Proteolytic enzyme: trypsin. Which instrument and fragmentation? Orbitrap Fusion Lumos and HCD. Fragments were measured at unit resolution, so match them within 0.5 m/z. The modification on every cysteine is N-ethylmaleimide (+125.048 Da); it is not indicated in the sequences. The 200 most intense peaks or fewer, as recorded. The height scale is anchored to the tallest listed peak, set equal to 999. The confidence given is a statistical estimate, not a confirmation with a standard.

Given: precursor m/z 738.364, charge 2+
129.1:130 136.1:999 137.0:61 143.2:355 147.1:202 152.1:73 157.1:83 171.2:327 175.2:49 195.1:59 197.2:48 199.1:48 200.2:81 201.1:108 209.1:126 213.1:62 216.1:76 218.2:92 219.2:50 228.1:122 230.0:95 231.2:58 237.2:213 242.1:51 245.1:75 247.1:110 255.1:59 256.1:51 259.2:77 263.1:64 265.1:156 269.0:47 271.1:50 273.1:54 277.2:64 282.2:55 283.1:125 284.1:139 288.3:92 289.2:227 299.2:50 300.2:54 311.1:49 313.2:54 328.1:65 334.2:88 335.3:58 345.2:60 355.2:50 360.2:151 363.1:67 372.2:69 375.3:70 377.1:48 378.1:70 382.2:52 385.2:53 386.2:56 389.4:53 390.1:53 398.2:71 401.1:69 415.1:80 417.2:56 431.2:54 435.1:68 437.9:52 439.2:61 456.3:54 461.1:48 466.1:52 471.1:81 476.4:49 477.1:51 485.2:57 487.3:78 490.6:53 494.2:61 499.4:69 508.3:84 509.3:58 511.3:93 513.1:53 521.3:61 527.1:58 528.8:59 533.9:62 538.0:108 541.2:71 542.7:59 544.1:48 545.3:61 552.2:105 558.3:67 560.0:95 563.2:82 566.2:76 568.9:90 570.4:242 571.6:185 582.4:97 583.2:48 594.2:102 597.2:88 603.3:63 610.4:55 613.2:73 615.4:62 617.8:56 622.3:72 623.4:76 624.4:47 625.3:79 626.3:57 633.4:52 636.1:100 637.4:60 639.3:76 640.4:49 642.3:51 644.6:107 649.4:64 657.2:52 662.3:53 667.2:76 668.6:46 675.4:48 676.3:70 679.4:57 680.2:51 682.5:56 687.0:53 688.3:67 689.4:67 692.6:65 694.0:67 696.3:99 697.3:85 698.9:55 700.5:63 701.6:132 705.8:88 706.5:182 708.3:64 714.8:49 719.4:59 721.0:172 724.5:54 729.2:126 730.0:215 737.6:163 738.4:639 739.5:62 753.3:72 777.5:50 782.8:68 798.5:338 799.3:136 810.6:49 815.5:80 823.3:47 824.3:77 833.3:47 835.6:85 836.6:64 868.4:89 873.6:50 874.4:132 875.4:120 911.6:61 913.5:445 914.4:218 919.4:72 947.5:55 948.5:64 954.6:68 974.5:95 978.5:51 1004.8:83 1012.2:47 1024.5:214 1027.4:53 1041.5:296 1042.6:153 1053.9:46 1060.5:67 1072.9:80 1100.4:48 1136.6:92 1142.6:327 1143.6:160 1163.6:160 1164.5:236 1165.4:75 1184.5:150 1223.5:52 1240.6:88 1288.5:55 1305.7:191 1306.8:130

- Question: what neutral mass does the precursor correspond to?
  1474.713 Da, found by subtracting 1.00728 from the m/z and multiplying the difference by 2.

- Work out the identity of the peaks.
  y1 = 147.1, y2 = 218.2, y3 = 289.2, y4 = 360.2, y6 = 570.4, y7 = 798.5, y8 = 913.5, y9 = 1041.5, y10 = 1142.6, y11 = 1305.7, b2 = 171.2, b3 = 334.2, b5 = 563.2, y1-H2O = 129.1, y2-H2O = 200.2, y5-NH3 = 456.3, y9-NH3 = 1024.5, b4-H2O = 417.2, b5-H2O = 545.3, b11-H2O = 1240.6, a2 = 143.2, immonium Y = 136.1, y7 13C = 799.3, y8 13C = 914.4, y9 13C = 1042.6, y10 13C = 1143.6, y11 13C = 1306.8

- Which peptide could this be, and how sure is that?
  - AVYTQDCPLAAAK, secure

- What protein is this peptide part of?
  Alanine--tRNA ligase, cytoplasmic (AARS1, P49588, Homo sapiens), residues 665 to 677.

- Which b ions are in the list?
  b2, b3 and b5.

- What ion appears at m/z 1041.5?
  m/z 1041.5 is due to y9, that is, the last 9 residues (QDCPLAAAK), charge 1+.

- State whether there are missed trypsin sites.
  No missed sites.